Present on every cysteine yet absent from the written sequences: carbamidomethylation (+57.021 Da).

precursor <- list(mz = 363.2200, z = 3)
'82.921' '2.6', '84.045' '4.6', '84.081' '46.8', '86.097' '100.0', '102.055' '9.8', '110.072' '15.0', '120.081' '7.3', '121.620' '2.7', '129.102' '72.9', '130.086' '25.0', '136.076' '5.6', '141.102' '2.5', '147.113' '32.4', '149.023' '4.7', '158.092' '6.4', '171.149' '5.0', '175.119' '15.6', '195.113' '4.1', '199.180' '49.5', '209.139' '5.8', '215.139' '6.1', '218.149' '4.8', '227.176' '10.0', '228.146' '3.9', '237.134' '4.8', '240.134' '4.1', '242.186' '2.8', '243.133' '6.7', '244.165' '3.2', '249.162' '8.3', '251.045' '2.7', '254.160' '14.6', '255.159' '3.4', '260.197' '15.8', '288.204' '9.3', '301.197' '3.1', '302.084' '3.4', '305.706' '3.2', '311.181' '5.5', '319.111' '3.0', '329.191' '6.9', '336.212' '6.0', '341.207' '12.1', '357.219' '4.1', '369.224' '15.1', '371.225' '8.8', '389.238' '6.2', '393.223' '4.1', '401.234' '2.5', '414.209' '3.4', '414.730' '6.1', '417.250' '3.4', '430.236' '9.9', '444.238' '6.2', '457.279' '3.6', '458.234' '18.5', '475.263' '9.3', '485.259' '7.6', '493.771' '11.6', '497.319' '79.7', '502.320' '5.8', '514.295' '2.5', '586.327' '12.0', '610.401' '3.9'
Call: RATEKIELK
Certainty: 99%
Alternative assignments: none found
Modified residues: none | Calculated mass: 1086.6397 Da | Mass error: -1.4 ppm | Matched intensity: 53% | Cleavages seen: 7 of 8 | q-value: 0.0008 | Source protein: Large ribosomal subunit protein uL3 (ASPBRDRAFT_192519, A0A1L9UXM0) | Stretches of unproven order: R1-A2
Assigned peaks:
84.045,immonium E-H2O
84.081,immonium K-NH3
86.097,immonium L/I
102.055,immonium E
129.102,y(1)-H2O
130.086,y(1)-NH3
147.113,y(1)
228.146,b(2)
242.186,y(2)-H2O
260.197,y(2)
301.197,a(3)
311.181,b(3)-H2O
329.191,b(3)
341.207,b(6)-H2O++
357.219,prec-H2O+++
371.225,y(3)-H2O
389.238,y(3)
414.730,b(7)++
430.236,a(4)
457.279,y(8)-H2O++
458.234,b(4)
502.320,y(4)
586.327,b(5)

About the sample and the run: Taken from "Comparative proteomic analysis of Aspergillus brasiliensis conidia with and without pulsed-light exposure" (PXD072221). The biological source of the sample is Aspergillus brasiliensis CBS 101740. Recorded for this sample: strain: CBS 101740; material: conidia; treatment: pulsed light; dose: 1.24 J/cm2. Proteolytic enzyme: trypsin. Instrument used: Q Exactive HF.